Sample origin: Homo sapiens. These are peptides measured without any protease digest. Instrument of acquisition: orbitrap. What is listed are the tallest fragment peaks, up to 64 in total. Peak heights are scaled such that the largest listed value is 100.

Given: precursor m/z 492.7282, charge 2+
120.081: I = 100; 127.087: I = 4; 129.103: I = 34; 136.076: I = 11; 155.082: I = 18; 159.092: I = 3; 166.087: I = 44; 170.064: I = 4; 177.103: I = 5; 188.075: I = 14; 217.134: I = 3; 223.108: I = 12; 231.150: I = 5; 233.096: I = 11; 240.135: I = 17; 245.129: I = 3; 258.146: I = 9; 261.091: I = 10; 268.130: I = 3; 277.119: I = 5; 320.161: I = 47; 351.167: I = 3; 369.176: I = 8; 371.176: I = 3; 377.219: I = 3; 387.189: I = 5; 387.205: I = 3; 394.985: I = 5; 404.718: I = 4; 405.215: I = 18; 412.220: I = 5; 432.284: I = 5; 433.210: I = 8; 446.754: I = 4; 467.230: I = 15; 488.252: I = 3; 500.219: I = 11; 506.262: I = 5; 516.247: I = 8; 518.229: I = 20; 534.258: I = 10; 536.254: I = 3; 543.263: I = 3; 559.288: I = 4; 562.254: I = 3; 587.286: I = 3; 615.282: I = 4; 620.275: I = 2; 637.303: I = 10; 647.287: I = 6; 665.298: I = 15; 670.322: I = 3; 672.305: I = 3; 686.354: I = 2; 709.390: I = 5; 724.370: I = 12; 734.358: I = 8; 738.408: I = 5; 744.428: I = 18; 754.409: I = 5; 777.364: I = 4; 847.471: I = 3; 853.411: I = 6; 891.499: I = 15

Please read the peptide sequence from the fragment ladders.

At charge 2+, a precursor m/z of 492.7282 gives a neutral mass of 983.442 Da.

y series (read from the C-terminus; start 19.018, water plus a proton):
y1 166.087: +147.069 = F
y2 223.108: +57.021 = G
y3 320.161: +97.053 = P
y4 467.230: +147.069 = F
y6 724.370: +257.140 = possibly E + K, or R + T (order not shown)
y7 853.411: +129.041 = E
Whole peptide (MH+) minus the last y ion: 131.04 = M

Beginning at a proton (1.007), read the b ions from the N-terminus:
b2 261.091: +260.084 = possibly E + M (order not shown)
b4 518.229: +257.138 = possibly E + K, or R + T (order not shown)
b5 665.298: +147.069 = F
Step from the final b ion to the whole peptide (MH+ - H2O): 301.14 = an unread stretch

Partial sequence: ME{257.138}FPGF.

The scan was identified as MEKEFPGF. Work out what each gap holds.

257.138 Da is KE, whose residues add up to 257.138.
Total: 983.442 Da calculated, 983.442 Da from the precursor.

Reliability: confident, 99%
Peak annotations: 120.081 = imm. F; 127.087 = PG-28 internal; 155.082 = PG internal; 166.087 = y_1; 217.134 = FP-28 internal; 223.108 = y_2; 233.096 = a_2; 240.135 = EK-18 internal; 245.129 = FP internal; 258.146 = EK internal; 261.091 = b_2; 277.119 = EF internal; 320.161 = y_3; 369.176 = EKE-18 internal; 371.176 = b_3-18; 387.189 = EKE internal; 387.205 = KEF-18 internal; 405.215 = KEF internal; 467.230 = y_4; 500.219 = b_4-18; 518.229 = b_4; 534.258 = EKEF internal; 637.303 = a_5; 647.287 = b_5-18; 665.298 = b_5; 724.370 = y_6; 853.411 = y_7